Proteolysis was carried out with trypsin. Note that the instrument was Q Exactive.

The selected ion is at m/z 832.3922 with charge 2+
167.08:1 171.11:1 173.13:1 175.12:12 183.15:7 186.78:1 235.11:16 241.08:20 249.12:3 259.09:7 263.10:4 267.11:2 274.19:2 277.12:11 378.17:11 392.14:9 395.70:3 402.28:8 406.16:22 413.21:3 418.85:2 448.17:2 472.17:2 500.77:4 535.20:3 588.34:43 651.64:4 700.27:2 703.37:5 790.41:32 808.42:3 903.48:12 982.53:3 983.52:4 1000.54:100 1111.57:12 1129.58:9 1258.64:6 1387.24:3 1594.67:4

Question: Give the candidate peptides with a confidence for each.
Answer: (+42.01)-TDFEEPLSDGEKVR
P(correct): 0.99

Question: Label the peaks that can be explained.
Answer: 175.12 y1, 235.11 internal DF-CO, 241.08 b2-H2O, 249.12 internal FE-CO, 259.09 b2, 263.10 internal DF, 274.19 y2, 277.12 internal FE, 378.17 a3, 392.14 internal DFE, 395.70 y7++, 402.28 y3, 406.16 b3, 413.21 internal PLSD, 500.77 y9++, 535.20 b4, 588.34 y5, 703.37 y6, 790.41 y7, 903.48 y8, 982.53 y9-H2O, 983.52 y9-NH3, 1000.54 y9, 1111.57 y10-H2O, 1129.58 y10, 1258.64 y11

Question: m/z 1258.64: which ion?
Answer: The ion at m/z 1258.64 is y11, corresponding to the last 11 residues (EEPLSDGEKVR), charge 1+.

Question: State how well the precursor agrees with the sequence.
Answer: The calculated m/z equals 832.3941; accordingly, the error equals -2.3 ppm.

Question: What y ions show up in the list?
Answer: y1, y2, y3, y5, y6, y7, y8, y9, y10 and y11.

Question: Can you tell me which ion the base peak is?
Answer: That's y9 at m/z 1000.54, in other words the last 9 residues (PLSDGEKVR), charge 1+.